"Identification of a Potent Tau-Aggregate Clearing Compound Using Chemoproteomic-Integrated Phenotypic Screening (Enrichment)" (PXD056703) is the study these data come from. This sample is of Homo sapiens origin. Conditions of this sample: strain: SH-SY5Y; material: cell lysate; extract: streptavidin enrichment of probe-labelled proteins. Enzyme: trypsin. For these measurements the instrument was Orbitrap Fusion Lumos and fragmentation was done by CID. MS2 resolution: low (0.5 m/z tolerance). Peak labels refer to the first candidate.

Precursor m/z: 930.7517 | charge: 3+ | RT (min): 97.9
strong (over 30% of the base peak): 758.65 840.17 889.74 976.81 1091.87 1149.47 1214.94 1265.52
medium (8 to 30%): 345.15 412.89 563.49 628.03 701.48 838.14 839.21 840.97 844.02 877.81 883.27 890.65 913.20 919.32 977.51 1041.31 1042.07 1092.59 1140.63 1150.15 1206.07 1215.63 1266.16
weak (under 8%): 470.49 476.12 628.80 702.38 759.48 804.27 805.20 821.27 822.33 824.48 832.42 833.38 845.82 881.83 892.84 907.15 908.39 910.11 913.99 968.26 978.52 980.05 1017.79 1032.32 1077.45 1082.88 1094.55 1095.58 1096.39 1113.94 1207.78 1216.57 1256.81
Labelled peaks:
824.48,y4
412.89,y4²⁺
470.49,y5²⁺ +D
563.49,y7²⁺ +GE
628.03,y8²⁺ +E
701.48,y9²⁺ +F
758.65,y10²⁺ +N
840.17,y11²⁺ +Y
889.74,y12²⁺ +V
976.81,y14²⁺ +SS
1041.31,y15²⁺ +E
1091.87,y16²⁺ +T
1149.47,y17²⁺ +D
1214.94,y18²⁺ +M
1265.52,y19²⁺ +T
844.02,y19³⁺
345.15,b3-H2O
476.12,b4-H2O
821.27,b7-H2O
822.33,b7-NH3
Sequences that fit:
#1 NFTMDTESSVYNFEGEDYREK(tmt)	0.99
Modified residues: a TMT 6/10/11-plex tag on K21; Calculated mass: 2789.2329 Da; Precursor error: +0.1 ppm; Explained intensity: 64%; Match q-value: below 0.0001; Observed mass: 2789.233 Da; Order taken from the database: N1-F2, G15-E16, Y18-K21